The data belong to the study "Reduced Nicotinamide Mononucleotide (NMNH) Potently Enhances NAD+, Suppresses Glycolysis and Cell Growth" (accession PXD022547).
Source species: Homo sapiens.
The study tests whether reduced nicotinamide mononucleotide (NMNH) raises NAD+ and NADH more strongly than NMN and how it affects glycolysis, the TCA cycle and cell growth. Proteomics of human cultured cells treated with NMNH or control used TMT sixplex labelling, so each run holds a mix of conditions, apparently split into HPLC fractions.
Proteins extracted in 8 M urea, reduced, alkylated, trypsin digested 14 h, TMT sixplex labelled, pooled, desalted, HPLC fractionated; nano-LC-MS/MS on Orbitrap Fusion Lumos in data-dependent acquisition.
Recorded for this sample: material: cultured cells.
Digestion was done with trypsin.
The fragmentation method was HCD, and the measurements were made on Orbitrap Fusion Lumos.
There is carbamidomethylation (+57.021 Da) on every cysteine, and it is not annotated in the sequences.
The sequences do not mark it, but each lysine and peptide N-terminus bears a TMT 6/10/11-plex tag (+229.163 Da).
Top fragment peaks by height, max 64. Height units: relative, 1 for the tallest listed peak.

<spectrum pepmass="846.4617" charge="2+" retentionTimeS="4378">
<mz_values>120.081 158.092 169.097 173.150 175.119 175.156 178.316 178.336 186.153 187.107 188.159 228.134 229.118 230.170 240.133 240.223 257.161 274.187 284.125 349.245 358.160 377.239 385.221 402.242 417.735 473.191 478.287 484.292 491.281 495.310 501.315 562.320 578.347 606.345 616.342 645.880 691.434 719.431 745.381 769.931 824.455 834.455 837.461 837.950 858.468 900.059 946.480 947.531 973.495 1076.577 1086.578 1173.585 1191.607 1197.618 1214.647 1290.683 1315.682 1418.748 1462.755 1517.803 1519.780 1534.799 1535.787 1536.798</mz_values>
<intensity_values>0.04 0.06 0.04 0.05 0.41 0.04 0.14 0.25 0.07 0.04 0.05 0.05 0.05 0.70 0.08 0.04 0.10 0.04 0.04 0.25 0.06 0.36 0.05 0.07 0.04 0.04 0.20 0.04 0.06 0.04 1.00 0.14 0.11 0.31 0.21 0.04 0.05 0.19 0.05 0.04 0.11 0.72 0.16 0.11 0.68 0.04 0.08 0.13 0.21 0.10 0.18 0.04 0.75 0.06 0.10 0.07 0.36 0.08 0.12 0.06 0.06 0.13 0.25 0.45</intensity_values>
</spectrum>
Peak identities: Imm-F at 120.081 | y1-NH3 at 158.092 | y1 at 175.119 | internal VQ at 228.134 | internal LD at 229.118 | whole tag at 230.170 | y2-NH3 at 257.161 | y2 at 274.187 | a1 at 349.245 | internal DLE at 358.160 | b1 at 377.239 | y3-NH3 at 385.221 | y3 at 402.242 | internal DLED at 473.191 | b2 at 478.287 | y4-NH3 at 484.292 | y4 at 501.315 | a3 at 578.347 | b3 at 606.345 | y5 at 616.342 | a4 at 691.434 | b4 at 719.431 | y6 at 745.381 | b5 at 834.455 | prec-H2O^2+ at 837.461 | prec-NH3^2+ at 837.950 | y7 at 858.468 | b6 at 947.531 | y8 at 973.495 | b7 at 1076.577 | y9 at 1086.578 | b8-H2O at 1173.585 | b8 at 1191.607 | y10-NH3 at 1197.618 | y10 at 1214.647 | b9 at 1290.683 | y11 at 1315.682 | b10 at 1418.748 | b11 at 1517.803
Peptide: FTQLDLEDVQVR, probability 0.99
Calculated monoisotopic mass: 1690.9093 Da
Error: -0.3 ppm
Bonds covered: 11 of 11
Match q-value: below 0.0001
Protein match: Structural maintenance of chromosomes protein 4 (SMC4, Q9NTJ3)
Residues: 390-401
Protein's organism: Homo sapiens
Precursor neutral mass: 1690.909 Da
Residues whose order the peaks leave open: none